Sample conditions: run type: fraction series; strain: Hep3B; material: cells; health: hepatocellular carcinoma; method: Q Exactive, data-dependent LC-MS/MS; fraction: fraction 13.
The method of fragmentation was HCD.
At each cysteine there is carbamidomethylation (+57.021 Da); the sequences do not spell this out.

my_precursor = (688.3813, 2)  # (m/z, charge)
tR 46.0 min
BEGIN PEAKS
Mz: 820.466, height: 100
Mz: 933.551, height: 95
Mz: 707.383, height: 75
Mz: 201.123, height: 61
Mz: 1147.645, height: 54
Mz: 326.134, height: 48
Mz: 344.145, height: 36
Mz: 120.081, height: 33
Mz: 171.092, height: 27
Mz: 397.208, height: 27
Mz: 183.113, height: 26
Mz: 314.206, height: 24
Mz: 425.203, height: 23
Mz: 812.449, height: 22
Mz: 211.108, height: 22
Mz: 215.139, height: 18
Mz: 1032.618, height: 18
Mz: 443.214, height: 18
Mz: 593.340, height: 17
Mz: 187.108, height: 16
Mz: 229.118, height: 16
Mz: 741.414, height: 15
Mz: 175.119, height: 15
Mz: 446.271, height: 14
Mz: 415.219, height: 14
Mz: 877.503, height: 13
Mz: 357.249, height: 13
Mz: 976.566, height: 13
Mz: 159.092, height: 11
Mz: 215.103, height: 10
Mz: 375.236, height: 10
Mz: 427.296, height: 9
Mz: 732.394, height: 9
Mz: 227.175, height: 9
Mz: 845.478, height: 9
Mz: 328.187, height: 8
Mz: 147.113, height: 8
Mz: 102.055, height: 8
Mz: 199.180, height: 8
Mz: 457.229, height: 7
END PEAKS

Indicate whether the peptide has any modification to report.
Nope.

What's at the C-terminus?
R, that is, arginine.

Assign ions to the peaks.
175.119 [y1], 375.236 [y3], 446.271 [y4], 593.340 [y5], 707.383 [y6], 820.466 [y7], 933.551 [y8], 1032.618 [y9], 1147.645 [y10], 229.118 [b2], 344.145 [b3], 443.214 [b4], 211.108 [b2-H2O], 326.134 [b3-H2O], 425.203 [b4-H2O], 102.055 [a1], 201.123 [a2], 415.219 [a4], 187.108 [int VD-CO], 199.180 [int LI-CO], 215.103 [int VD], 227.175 [int LI], 328.187 [int DVL], 120.081 [immonium F]

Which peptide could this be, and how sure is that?
EVDVLINFASLR (confidence 0.99)

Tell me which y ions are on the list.
y1, y3, y4, y5, y6, y7, y8, y9 and y10.

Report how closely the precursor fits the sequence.
From the calculated m/z, 688.3826, an error of -1.9 ppm follows.

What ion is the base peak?
The peak at m/z 820.466 comes from y7, that is, the last 7 residues (INFASLR), charge 1+.